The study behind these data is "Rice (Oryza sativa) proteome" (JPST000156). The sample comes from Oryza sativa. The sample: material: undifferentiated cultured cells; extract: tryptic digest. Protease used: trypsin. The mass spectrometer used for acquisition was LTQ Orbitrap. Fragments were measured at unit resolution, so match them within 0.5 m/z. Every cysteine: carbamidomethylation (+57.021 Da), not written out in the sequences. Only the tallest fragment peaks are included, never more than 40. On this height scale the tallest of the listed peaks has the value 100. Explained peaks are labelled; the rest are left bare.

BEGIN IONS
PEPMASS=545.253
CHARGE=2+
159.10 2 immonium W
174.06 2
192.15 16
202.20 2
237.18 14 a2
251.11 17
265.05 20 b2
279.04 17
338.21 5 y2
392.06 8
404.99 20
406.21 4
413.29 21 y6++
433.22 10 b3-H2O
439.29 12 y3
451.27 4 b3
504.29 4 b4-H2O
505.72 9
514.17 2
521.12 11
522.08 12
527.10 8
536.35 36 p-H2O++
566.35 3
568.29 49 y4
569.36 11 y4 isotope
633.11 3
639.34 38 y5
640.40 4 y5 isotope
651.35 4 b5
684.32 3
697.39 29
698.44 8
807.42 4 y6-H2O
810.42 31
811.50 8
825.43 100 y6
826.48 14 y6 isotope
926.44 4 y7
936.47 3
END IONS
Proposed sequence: YTWAETYR
Match probability: 99%
Explained intensity: 62%; Observed mass: 1088.491 Da; Residues the ladder does not order: Y7-R8